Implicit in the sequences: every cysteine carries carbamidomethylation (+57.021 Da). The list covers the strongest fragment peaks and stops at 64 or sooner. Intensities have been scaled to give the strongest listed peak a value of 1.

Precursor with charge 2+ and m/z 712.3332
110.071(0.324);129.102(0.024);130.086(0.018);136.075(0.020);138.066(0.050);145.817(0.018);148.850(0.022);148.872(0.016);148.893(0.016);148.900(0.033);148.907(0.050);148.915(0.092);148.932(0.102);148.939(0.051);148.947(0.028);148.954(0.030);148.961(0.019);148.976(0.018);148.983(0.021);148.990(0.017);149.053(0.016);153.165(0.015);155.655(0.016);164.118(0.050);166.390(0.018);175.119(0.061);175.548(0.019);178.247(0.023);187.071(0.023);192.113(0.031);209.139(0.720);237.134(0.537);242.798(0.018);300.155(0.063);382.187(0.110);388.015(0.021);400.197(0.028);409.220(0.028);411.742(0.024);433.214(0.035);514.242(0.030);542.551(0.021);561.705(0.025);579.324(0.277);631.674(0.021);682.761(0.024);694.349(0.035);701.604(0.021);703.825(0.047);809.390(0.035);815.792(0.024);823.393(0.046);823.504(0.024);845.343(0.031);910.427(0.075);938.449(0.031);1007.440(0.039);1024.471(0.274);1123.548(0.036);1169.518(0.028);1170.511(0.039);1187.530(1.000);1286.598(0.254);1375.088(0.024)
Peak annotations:
mz,ion
1187.530,y10
209.139,a2
237.134,b2
110.071,imm. H
579.324,y5
1024.471,y9
1286.598,y11
382.187,b3-H2O
910.427,y8
175.119,y1
703.825,p-NH3²⁺
823.393,y7
1007.440,y9-NH3
1170.511,y10-NH3
694.349,y6
845.343,b7
514.242,b4
1169.518,y10-H2O
400.197,b3
409.220,y3
136.075,imm. Y
Proposed peptide: HVYNSEDGLSFR 99%
Modified residues: none; Calculated mass: 1422.6528 Da; Explained intensity: 76%; Bonds covered: 9 of 11; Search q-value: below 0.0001; Observed mass: 1422.652 Da; Order taken from the database: G8-L9, S10-F11
Probably mixed in: GELVSQNYVSGNR, charge 2, m/z 711.85; its peaks: b2 187.071, b3 300.155, y4 433.214, y7 809.390, y10 1123.548

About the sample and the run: In terms of species, the sample is from Prevotella intermedia ATCC 25611 = DSM 20706. Sample details: strain: ATCC 25611. Proteins were proteolysed with trypsin. Instrument: Orbitrap Fusion Lumos.